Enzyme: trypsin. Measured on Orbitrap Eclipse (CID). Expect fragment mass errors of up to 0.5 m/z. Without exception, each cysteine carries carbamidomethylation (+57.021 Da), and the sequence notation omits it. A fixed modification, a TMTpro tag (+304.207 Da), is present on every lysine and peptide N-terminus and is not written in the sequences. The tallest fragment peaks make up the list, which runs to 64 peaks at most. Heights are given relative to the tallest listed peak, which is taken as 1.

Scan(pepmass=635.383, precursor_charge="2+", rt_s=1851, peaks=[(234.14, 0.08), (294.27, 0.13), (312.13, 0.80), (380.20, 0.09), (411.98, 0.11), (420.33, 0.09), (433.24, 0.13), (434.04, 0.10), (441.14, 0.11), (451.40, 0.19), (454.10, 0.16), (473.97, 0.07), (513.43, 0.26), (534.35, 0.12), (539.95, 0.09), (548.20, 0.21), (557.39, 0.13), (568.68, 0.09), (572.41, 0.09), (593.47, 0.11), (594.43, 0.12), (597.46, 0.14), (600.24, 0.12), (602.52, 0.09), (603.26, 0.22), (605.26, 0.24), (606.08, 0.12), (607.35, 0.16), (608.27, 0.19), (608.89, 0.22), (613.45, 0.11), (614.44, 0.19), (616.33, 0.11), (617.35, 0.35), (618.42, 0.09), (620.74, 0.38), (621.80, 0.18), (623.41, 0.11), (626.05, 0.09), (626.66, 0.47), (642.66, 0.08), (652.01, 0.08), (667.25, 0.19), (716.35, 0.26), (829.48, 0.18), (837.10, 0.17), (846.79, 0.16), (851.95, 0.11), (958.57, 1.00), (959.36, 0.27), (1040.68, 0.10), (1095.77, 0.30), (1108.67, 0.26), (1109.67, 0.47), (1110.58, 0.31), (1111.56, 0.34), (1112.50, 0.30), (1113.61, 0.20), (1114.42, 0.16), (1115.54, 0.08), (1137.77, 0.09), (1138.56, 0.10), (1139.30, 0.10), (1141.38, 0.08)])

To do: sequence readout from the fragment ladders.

Precursor m/z 635.383, charge 2+, neutral mass 1268.751 Da.

y series (read from the C-terminus; start 19.018, water plus a proton):
y2 312.13: +293.11 = possibly H + R (order not shown)
y3 441.14: +129.01 = E
y5 667.25: +226.11 = possibly E + P, or L/I + L/I (order not shown)
Subtract the last y ion from the whole peptide (MH+): 602.51 = residues left unassigned

b series from the N-terminal end, starting value H+ (1.007):
b1 433.24: +432.23 = Q with the terminal +304.21
b3 603.26: +170.02 = possibly A + V, or G + L/I (order not shown)
b4 716.35: +113.09 = L/I
b5 829.48: +113.13 = L/I
b6 958.57: +129.09 = E
b7 1095.77: +137.20 = H
Difference between MH+ less water and the last b ion: 155.98 = R

These steps get as far as Q[gap 170.02]LLEHR, leaving the gaps open. I and L are not distinguished.

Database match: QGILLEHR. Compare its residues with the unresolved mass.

- GI: calculated 170.106, observed 170.02
Its calculated mass is 1268.753 Da, and the precursor gives 1268.751.

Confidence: confident, 98%
Annotation:
958.57,b6
312.13,y2
626.66,parent-H2O^2
1095.77,b7
716.35,b4
603.26,b3
667.25,y5
829.48,b5
433.24,b1
441.14,y3